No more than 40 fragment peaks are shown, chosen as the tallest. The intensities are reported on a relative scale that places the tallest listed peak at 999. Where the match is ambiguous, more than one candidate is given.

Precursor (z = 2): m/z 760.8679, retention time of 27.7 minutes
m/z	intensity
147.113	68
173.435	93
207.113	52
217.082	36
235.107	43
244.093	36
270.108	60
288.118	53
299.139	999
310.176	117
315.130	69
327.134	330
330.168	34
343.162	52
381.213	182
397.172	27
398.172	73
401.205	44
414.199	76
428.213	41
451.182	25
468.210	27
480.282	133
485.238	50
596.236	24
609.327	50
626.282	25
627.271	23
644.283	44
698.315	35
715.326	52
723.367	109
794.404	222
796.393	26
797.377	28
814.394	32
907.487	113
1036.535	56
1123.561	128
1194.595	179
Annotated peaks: y1 at 147.113; int. YA-CO at 207.113; int. SE at 217.082; int. YA at 235.107; int. NE at 244.093; int. ASE-H2O at 270.108; int. ASE at 288.118; a2 at 299.139; y2 at 310.176; int. ANE at 315.130; b2 at 327.134; int. SEI at 330.168; int. NEV at 343.162; y3 at 381.213; b3 at 398.172; int. ASEI at 401.205; int. ANEV at 414.199; int. EIAN at 428.213; int. YASE at 451.182; y4 at 480.282; b5-H2O at 596.236; y5 at 609.327; y6 at 723.367; y7 at 794.404; y8 at 907.487; y9 at 1036.535; y10 at 1123.561; y11 at 1194.595
Best candidate: YYASEIANEVAYK [0.99]
Calculated monoisotopic mass: 1519.7195 Da; Precursor mass error: +1.2 ppm; Explained intensity: 88%; Protein: Acyl-CoA dehydrogenase, short-chain specific (acdB, Q188I5); Residues: 319-331; Protein's organism: Clostridioides difficile; Order taken from the database: none

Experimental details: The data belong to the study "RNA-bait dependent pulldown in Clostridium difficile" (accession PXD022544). The sample material stems from Clostridioides difficile 630. Bait RNAs coupled to adaptor-biotin streptavidin Dynabeads M-270; lysate applied, washed, eluted with LDS sample buffer; LC-MS/MS on Orbitrap Fusion. Recorded for this sample: strain: 630; material: cell lysate; extract: RNA-bait pull-down eluate (streptavidin beads). Digestion was done with trypsin. Data were collected with HCD fragmentation on Orbitrap Fusion.